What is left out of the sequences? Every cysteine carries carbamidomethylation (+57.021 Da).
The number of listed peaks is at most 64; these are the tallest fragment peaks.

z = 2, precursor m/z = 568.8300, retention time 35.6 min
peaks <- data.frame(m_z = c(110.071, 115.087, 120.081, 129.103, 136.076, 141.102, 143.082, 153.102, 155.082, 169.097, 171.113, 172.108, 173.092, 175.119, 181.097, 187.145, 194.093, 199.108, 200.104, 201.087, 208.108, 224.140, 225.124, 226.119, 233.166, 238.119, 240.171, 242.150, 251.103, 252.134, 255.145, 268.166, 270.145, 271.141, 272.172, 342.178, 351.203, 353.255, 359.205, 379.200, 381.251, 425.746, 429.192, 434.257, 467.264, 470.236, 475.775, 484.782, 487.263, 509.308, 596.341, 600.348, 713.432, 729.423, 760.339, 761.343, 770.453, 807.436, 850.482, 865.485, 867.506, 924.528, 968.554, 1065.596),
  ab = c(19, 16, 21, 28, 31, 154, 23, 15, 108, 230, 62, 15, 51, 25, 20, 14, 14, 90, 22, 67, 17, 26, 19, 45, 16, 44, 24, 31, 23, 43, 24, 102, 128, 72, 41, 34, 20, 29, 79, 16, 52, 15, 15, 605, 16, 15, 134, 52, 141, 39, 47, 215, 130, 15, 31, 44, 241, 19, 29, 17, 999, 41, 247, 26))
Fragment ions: y1+ at 175.119, y2+ at 272.172, y3+ at 359.205, y4+ at 487.263, y5+ at 600.348, y6+ at 713.432, y7+ at 770.453, y8+ at 867.506, y8++ at 434.257, y9+ at 968.554, y9++ at 484.782, b2+ at 169.097, b3+ at 270.145, b9+ at 865.485, y2-NH3+ at 255.145, y3-NH3+ at 342.178, y4-NH3+ at 470.236, y8-NH3+ at 850.482, y8-NH3++ at 425.746, y9-H2O++ at 475.775, b3-H2O+ at 252.134, a2+ at 141.102, a3+ at 242.150, PG internal at 155.082, GL internal at 171.113, PT-H2O internal at 181.097, PT internal at 199.108, PGL internal at 268.166, PGLL internal at 381.251, PGLLQ internal at 509.308, PGLLQS internal at 596.341
Top candidate: APTPGLLQSPR - 90%
PTMs: none
Calculated monoisotopic mass: 1135.6350 Da
Error: +9.2 ppm
Bonds covered: 9 of 10
Source protein: Oxysterol-binding protein-related protein 5 (OSBPL5, Q9H0X9)
Residues: 849-859
Taxon: Homo sapiens

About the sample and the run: This one is from Homo sapiens. Fragmentation type: HCD.